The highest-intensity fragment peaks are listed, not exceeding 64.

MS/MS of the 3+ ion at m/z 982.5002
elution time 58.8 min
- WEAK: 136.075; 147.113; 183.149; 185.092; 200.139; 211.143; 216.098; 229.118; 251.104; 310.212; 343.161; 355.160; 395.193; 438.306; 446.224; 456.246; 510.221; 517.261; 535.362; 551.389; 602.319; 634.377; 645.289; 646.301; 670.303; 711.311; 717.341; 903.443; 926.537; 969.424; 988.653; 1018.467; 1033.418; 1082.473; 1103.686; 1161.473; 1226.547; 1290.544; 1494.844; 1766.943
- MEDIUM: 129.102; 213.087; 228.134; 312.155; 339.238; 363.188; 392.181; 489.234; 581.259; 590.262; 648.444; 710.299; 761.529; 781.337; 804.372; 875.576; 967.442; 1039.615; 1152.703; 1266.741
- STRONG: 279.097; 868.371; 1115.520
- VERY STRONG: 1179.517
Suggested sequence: YDLPIKPVILNLDGSQPDVSAEAM[Oxidation]TDK - 99%
Mods: oxidation on M24 | Theoretical neutral mass: 2944.4740 Da | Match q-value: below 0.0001 | Order not fixed by the main ion series: Y1-D2, K6-V8, L12-D13, G14-Q16, T25-D26
Peak assignments:
129.102  y1-18
136.075  immonium Y
147.113  y1
183.149  internal-LP-28
185.092  internal-PD-28
200.139  internal-LN-28
211.143  internal-LP
213.087  internal-PD
216.098  internal-SQ
228.134  internal-LN
229.118  internal-DL
251.104  a2
279.097  b2
310.212  internal-PVI
312.155  internal-PDV
339.238  internal-PIK
343.161  internal-NLD
363.188  y3
392.181  b3
438.306  internal-IKPV
446.224  y4-64
456.246  internal-LNLD
489.234  b4
510.221  y4
517.261  y5-64
535.362  internal-PIKPV
581.259  y5
590.262  y11^2+
602.319  b5
645.289  y12-18^2+
646.301  y6-64
648.444  internal-PIKPVI
710.299  y6
717.341  y7-64
781.337  y7
804.372  y8-64
868.371  y8
903.443  y9-64
926.537  b8
967.442  y9
1018.467  y10-64
1039.615  b9
1082.473  y10
1115.520  y11-64
1152.703  b10
1179.517  y11
1266.741  b11
1290.544  y12-17
1494.844  b13
1766.943  b16

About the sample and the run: Peptides were generated by digestion with trypsin. The instrument was Q Exactive, and the fragmentation method was HCD.